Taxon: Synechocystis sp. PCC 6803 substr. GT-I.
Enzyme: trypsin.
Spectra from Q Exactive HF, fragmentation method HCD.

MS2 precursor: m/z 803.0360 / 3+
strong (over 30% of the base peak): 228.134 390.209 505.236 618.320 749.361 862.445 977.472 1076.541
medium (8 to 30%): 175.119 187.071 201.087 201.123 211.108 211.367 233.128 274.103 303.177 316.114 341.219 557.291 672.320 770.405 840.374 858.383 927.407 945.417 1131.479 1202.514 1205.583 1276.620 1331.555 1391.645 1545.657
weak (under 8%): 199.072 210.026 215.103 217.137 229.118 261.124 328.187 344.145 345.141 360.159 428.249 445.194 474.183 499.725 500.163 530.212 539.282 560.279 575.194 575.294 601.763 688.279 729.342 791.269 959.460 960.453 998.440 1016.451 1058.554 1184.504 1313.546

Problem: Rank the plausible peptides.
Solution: VQLSEDGESADAEVDLMIDSQR
Confidence in the match: very strong

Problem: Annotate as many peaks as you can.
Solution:
- 175.119: y1
- 303.177: y2
- 390.209: y3
- 505.236: y4
- 618.320: y5
- 749.361: y6
- 862.445: y7
- 977.472: y8
- 1076.541: y9
- 1205.583: y10
- 1276.620: y11
- 1391.645: y12
- 228.134: b2
- 341.219: b3
- 428.249: b4
- 557.291: b5
- 672.320: b6
- 729.342: b7
- 858.383: b8
- 945.417: b9
- 1016.451: b10
- 1131.479: b11
- 1202.514: b12
- 1331.555: b13
- 1545.657: b15
- 959.460: y8-H2O
- 960.453: y8-NH3
- 211.108: b2-NH3
- 539.282: b5-H2O
- 840.374: b8-H2O
- 927.407: b9-H2O
- 998.440: b10-H2O
- 1184.504: b12-H2O
- 1313.546: b13-H2O
- 187.071: internal-GE
- 201.087: internal-AE
- 201.123: internal-LS
- 215.103: internal-VD
- 229.118: internal-EV
- 274.103: internal-GES
- 316.114: internal-DAE
- 328.187: internal-VDL
- 344.145: internal-EVD
- 345.141: internal-GESA
- 360.159: internal-DLM
- 445.194: internal-LSED

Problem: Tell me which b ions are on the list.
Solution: b2, b3, b4, b5, b6, b7, b8, b9, b10, b11, b12, b13 and b15.

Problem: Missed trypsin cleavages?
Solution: No missed cleavages.